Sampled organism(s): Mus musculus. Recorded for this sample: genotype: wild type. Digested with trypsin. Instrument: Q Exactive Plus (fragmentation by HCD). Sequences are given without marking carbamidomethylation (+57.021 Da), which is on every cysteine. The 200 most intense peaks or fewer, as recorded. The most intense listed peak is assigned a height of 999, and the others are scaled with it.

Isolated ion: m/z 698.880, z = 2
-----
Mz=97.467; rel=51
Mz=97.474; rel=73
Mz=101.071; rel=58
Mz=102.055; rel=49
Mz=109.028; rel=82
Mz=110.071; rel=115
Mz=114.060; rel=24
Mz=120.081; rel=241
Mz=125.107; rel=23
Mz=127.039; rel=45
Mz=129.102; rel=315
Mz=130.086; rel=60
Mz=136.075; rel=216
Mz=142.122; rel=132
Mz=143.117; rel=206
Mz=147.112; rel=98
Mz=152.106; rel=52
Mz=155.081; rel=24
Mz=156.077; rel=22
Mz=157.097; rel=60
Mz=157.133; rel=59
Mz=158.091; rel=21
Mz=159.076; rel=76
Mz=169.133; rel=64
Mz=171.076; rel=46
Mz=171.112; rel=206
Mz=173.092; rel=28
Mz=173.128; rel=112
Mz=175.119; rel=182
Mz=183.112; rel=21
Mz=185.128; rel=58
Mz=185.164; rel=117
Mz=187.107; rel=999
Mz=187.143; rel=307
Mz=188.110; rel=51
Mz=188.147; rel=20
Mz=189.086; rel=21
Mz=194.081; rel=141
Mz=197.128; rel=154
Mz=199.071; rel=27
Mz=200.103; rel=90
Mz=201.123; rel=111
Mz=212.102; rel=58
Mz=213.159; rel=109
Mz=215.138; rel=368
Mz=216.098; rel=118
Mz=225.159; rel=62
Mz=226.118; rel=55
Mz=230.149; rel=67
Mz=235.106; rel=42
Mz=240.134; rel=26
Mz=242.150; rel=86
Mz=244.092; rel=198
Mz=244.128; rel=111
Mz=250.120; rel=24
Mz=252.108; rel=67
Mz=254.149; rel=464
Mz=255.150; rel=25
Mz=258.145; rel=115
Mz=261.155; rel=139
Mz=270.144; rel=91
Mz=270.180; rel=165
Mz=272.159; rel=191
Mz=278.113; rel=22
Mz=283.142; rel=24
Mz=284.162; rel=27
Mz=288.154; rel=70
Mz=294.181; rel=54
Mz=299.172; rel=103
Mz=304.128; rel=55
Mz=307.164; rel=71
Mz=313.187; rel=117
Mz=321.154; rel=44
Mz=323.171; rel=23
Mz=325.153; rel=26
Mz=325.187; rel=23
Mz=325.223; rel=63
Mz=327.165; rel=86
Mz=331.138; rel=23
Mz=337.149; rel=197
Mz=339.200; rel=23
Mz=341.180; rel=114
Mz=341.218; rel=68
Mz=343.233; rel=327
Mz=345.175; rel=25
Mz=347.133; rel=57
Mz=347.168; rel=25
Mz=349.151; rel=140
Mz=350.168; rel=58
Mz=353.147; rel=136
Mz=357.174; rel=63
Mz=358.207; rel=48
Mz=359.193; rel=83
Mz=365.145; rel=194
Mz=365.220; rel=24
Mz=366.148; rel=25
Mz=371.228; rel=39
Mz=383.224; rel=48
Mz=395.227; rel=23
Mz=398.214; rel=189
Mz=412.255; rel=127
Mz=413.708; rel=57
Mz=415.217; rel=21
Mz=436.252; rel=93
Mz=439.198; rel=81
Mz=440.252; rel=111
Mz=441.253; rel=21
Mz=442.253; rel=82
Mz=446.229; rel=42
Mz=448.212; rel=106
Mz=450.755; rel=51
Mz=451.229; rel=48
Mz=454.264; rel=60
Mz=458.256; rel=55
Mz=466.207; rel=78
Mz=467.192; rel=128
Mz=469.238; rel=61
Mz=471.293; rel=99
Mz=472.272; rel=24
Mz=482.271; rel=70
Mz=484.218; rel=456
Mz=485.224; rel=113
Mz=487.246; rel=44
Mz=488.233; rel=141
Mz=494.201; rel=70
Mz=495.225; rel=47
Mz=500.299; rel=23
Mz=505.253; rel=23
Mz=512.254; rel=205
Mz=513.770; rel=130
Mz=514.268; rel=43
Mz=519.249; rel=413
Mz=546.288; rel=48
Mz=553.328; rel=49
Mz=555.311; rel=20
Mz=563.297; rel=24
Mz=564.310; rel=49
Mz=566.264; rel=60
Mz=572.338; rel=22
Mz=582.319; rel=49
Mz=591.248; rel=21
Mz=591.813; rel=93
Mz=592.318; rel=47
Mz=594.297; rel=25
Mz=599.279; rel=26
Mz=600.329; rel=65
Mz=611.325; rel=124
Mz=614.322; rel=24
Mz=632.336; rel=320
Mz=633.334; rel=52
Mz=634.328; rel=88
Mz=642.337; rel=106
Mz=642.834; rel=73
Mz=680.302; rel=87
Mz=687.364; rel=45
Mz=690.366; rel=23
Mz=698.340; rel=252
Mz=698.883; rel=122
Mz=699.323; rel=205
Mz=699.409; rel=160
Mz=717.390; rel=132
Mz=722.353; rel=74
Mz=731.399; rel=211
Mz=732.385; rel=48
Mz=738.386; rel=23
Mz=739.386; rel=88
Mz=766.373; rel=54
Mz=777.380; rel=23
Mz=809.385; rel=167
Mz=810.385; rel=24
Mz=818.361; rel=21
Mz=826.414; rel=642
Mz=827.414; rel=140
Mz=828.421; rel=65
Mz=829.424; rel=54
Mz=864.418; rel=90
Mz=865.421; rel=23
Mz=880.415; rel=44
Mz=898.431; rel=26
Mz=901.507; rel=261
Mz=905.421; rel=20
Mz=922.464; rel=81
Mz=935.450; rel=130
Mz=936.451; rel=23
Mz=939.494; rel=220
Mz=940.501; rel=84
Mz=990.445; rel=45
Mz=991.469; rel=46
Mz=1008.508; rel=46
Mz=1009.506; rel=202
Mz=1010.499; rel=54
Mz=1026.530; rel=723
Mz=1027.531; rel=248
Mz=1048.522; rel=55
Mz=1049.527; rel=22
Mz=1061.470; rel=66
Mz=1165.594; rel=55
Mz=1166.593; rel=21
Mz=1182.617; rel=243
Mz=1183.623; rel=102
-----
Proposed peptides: {"LTGVSISQVNHNK": "high"}
Elemental formula: C59H101N19O20
Calculated mass: 1395.7470 Da
Bond coverage: 12 of 12
Precursor neutral mass: 1395.745 Da
Order taken from the database: none
Peak assignments:
mz,ion
147.11,y1
261.16,y2
398.21,y3
512.25,y4
611.33,y5
739.39,y6
826.41,y7
413.71,y7++
939.49,y8
1026.53,y9
513.77,y9++
563.30,y10++
1182.62,y11
591.81,y11++
642.34,y12++
215.14,b2
272.16,b3
371.23,b4
458.26,b5
129.10,y1-H2O
130.09,y1-NH3
244.13,y2-NH3
495.23,y4-NH3
594.30,y5-NH3
722.35,y6-NH3
809.39,y7-NH3
922.46,y8-NH3
1009.51,y9-NH3
505.25,y9-NH3++
1165.59,y11-NH3
197.13,b2-H2O
254.15,b3-H2O
440.25,b5-H2O
553.33,b6-H2O
187.14,a2
343.23,a4
690.37,p-NH3++
698.88,p++
240.13,int(TGV-H2O)
258.15,int(TGV)
270.14,int(SIS-H2O)
288.15,int(SIS)
345.18,int(TGVS)
366.15,int(NHN)
101.07,imm Q
110.07,imm H
188.15,a2 isotope
255.15,b3-H2O isotope
441.25,b5-H2O isotope
514.27,y9++ isotope
592.32,y11++ isotope
642.83,y12++ isotope
810.39,y7-NH3 isotope
827.41,y7 isotope
828.42,y7 2nd isotope
829.42,y7 3rd isotope
940.50,y8 isotope
1027.53,y9 isotope
1166.59,y11-NH3 isotope
1183.62,y11 isotope